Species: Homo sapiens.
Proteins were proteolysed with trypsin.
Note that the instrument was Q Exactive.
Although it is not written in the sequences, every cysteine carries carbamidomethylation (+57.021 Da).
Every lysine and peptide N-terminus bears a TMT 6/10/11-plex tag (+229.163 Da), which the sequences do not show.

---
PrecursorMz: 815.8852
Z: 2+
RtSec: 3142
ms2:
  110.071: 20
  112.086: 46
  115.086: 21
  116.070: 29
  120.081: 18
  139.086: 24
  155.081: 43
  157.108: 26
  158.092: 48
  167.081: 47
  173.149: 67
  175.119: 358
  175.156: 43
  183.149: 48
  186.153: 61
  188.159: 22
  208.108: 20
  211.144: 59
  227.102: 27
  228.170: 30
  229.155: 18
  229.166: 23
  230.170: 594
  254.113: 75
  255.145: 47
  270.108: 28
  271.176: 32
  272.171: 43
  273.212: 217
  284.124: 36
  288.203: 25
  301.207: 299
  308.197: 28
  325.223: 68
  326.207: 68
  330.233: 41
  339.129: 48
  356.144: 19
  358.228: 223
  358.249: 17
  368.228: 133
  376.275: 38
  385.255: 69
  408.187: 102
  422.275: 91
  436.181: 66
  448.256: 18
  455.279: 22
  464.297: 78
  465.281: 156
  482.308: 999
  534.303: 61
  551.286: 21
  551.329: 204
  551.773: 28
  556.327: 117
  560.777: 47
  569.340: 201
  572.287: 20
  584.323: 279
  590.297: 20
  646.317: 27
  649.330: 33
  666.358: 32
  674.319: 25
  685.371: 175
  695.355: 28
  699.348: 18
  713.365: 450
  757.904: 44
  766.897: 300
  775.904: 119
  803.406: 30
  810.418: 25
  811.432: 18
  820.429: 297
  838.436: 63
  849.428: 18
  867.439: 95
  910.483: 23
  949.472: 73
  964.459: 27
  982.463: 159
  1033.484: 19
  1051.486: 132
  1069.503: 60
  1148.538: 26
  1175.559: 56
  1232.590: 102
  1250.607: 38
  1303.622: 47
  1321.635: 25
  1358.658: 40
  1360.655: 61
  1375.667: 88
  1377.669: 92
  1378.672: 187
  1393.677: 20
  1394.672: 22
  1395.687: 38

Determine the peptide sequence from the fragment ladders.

At charge 2+, a precursor m/z of 815.8852 gives a neutral mass of 1629.756 Da.

y series, C-terminal end first, starting from the mass of water plus a proton (19.018):
y1 175.119: +156.101 = R
y2 288.203: +113.084 = L/I
y3 385.255: +97.052 = P
y4 482.308: +97.053 = P
From the last y ion to the whole peptide (MH+): 1148.46 = residues left unassigned

b ladder from the N-terminus, baseline proton = 1.007:
b1 301.207: +300.200 = A with the terminal +229.16
b2 358.228: +57.021 = G
b3 455.279: +97.051 = P
b4 584.323: +129.044 = E
b5 713.365: +129.042 = E
b6 810.418: +97.053 = P
b7 867.439: +57.021 = G
b8 982.463: +115.024 = D

From b 982.463, y 482.308 and the neutral mass: 167.00 = S(+79.97)

It matches AGPEEPGDS[+79.9663]PPLR, which is 1629.760 Da by calculation. Telling L from I takes more than these masses.

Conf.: 99%
Peak assignments: 482.308 = y4; 230.170 = cleaved tag; 713.365 = b5; 175.119 = y1; 766.897 = precursor-H3PO4²⁺; 301.207 = b1; 820.429 = y8-H3PO4; 584.323 = b4; 358.228 = b2; 273.212 = a1; 551.329 = y5-H3PO4; 685.371 = a5; 982.463 = b8; 465.281 = y4-NH3; 368.228 = y3-NH3; 1051.486 = b9-H3PO4; 556.327 = a4; 1232.590 = y12-H3PO4; 867.439 = b7; 464.297 = y4-H2O; 949.472 = y9-H3PO4; 385.255 = y3; 211.144 = int(PL); 1175.559 = y11-H3PO4; 183.149 = int(PL-CO); 158.092 = y1-NH3; 112.086 = imm(R-NH3); 155.081 = int(GP); 330.233 = a2; 284.124 = int(GPE); 666.358 = y6-H3PO4; 271.176 = y2-NH3; 308.197 = int(PPL); 270.108 = int(PGD); 695.355 = b5-H2O; 964.459 = b8-H2O; 227.102 = int(PE); 1148.538 = b10-H3PO4; 157.108 = y1-H2O; 810.418 = b6; 288.203 = y2; 455.279 = b3; 356.144 = int(PEE); 849.428 = b7-H2O